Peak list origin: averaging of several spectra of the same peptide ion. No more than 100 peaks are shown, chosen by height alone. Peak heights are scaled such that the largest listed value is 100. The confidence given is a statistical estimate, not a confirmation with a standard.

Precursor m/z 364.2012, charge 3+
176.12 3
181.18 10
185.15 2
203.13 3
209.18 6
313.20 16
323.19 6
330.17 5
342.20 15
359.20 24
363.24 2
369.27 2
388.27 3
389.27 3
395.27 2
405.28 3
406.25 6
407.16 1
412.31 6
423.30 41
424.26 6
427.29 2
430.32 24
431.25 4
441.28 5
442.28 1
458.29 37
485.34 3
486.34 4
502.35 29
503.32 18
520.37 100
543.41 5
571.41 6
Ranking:
1. KDDVIPTFR, 99%
Share of listed intensity explained: 72%
Cleavages seen: 4 of 8
Residues whose order the peaks leave open: K1-D3, T7-R9
Peaks accounted for: {"423.30": "y3", "520.37": "y4", "359.20": "b3", "458.29": "b4", "571.41": "b5", "405.28": "y3-H2O", "406.25": "y3-NH3", "502.35": "y4-H2O", "342.20": "b3-NH3", "441.28": "b4-NH3", "430.32": "a4", "407.16": "y3-NH3 M+1", "442.28": "b4-NH3 M+1"}

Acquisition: This sample is of Zea mays origin. Fragmentation mode: HCD. Fragments were measured at unit resolution, so match them within 0.5 m/z.